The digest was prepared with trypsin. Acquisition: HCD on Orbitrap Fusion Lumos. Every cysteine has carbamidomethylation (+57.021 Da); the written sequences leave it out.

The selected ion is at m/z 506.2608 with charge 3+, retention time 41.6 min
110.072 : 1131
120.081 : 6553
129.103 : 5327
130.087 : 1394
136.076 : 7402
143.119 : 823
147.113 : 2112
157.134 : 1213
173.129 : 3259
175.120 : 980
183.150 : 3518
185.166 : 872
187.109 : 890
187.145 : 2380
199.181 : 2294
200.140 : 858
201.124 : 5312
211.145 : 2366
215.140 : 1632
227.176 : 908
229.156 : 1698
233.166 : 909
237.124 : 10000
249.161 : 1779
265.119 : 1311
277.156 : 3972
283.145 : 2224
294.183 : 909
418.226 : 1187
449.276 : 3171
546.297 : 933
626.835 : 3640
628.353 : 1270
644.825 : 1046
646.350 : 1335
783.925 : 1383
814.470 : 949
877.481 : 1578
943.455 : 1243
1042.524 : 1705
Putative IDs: {"TYPLVNDYEKFK": "90%"}
Modified residues: none
Formula: C72H105N15O21
Precursor error: -0.2 ppm
Intensity explained: 56%
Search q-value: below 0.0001
Observed mass: 1515.761 Da
Residues the ladder does not order: T1-Y2, P3-L4, N6-K10
Labelled peaks:
- 237.124: a2
- 136.076: imm(Y)
- 120.081: imm(F)
- 129.103: y1-H2O
- 277.156: y2-NH3
- 626.835: y10²⁺
- 183.150: int(PL-CO)
- 211.145: int(PL)
- 147.113: y1
- 1042.524: y8
- 130.087: y1-NH3
- 265.119: b2
- 943.455: y7
- 418.226: y10³⁺
- 294.183: y2